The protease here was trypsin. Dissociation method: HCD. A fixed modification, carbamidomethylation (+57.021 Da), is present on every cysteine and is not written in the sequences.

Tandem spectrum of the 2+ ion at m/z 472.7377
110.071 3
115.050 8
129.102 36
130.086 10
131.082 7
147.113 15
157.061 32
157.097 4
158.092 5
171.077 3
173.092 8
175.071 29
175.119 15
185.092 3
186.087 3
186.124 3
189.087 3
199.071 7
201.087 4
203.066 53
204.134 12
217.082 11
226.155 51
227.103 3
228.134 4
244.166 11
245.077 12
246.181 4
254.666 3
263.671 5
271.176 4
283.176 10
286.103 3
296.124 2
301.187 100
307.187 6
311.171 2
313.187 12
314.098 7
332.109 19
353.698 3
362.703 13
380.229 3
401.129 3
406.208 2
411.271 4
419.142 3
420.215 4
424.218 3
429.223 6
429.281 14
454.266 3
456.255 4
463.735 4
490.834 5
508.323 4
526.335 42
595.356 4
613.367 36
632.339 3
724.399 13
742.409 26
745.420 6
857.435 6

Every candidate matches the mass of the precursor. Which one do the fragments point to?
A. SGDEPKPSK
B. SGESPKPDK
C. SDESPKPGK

C, SDESPKPGK.

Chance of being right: 0.99
Fragment annotation: y3 301.187, b2 203.066, int. PK 226.155, y5 526.335, y6 613.367, y1-H2O 129.102, a2 175.071, y7 742.409, b3 332.109, y1 147.113, y4 429.281, y7-H2O^2 362.703, y7-H2O 724.399, int. DE 245.077, int. SPK 313.187, y2 204.134, int. ES 217.082, y1-NH3 130.086, y3-H2O 283.176, b3-H2O 314.098, int. ES-H2O 199.071, y8 857.435, y6^2 307.187, y8^2 429.223, y5^2 263.671, y6-H2O 595.356, int. SP-CO 157.097, parent-H2O^2 463.735, y4-H2O 411.271, y8-H2O^2 420.215, y2-H2O 186.124, int. SP 185.092, int. ES-CO 189.087, b4 419.142, b4-H2O 401.129, int. PKPG 380.229